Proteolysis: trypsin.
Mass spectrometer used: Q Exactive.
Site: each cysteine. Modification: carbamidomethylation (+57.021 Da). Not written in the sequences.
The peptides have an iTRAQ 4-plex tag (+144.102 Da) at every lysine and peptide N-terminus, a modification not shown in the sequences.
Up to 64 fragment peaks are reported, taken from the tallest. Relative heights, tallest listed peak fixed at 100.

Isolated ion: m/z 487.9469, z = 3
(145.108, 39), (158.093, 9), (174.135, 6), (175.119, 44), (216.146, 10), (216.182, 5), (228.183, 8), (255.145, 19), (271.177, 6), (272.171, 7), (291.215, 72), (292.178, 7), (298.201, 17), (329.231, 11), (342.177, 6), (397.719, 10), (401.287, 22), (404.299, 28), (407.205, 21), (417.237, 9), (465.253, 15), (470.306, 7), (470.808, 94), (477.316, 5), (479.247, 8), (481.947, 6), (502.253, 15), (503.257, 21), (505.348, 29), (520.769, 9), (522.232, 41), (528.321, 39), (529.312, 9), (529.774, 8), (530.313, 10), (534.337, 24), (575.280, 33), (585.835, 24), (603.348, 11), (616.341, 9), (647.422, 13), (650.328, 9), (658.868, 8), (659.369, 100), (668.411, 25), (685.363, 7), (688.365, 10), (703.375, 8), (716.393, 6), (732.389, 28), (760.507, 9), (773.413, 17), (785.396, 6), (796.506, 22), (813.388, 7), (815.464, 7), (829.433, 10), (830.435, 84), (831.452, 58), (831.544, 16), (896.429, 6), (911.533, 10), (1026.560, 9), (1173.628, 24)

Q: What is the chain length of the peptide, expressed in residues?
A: Number of residues: 8.

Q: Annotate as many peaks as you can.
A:
291.215  y1 +K
404.299  y2 +L
505.348  y3 +T
668.411  y4 +Y
470.808  y5²⁺ +K
528.321  y6²⁺ +D
585.835  y7²⁺ +D
292.178  b1 +F
407.205  b2 +D
522.232  b3 +D
397.719  b4²⁺ +K
479.247  b5²⁺ +Y
529.774  b6²⁺ +T
520.769  b6-H2O²⁺
481.947  parent-H2O³⁺
503.257  int(DDK)
145.108  cleaved tag

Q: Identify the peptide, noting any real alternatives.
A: FDDKYTLK [confident, 99%]